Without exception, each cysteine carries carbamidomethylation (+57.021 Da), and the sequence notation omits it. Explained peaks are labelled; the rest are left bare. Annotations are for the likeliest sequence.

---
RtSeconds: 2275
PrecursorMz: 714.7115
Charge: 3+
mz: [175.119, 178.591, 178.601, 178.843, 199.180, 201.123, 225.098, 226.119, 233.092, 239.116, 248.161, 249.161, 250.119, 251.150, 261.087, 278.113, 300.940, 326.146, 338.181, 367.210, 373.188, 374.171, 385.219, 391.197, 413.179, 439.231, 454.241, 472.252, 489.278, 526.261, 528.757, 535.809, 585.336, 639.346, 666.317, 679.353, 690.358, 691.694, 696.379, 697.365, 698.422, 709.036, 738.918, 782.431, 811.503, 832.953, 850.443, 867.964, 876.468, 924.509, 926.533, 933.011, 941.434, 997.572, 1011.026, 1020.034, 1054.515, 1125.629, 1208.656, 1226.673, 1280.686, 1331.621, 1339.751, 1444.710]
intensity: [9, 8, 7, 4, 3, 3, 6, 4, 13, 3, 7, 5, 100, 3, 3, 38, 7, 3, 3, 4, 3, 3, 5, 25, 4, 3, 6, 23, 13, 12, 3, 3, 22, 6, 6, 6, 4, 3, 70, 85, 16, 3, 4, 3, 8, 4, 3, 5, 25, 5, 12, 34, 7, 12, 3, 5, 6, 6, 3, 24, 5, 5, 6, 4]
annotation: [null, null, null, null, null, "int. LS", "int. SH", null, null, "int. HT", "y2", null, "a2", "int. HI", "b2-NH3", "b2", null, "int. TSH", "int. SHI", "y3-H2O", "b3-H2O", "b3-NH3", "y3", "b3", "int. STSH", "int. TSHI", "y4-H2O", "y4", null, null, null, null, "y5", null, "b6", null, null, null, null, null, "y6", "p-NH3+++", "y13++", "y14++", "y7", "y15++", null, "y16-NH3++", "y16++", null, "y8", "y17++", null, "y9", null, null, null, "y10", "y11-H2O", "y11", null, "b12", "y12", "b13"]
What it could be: {"NYLSTSHITQADLLISHTK": "99%"}
Formula: C94H152N26O31
Error: +0.5 ppm
Backbone bonds with an ion: 16 of 18
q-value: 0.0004

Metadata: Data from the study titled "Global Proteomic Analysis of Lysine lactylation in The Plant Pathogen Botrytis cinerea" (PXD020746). Mycelia grown in YEPD, lysed in urea buffer, TCA/acetone precipitated, trypsin digested, high-pH reverse-phase fractionated, anti-lactyllysine immunoaffinity enriched; nanoLC C18 reversed-phase, Q Exactive Orbitrap data-dependent MS/MS. Protein cleavage by trypsin. Data were collected with HCD fragmentation on Q Exactive HF.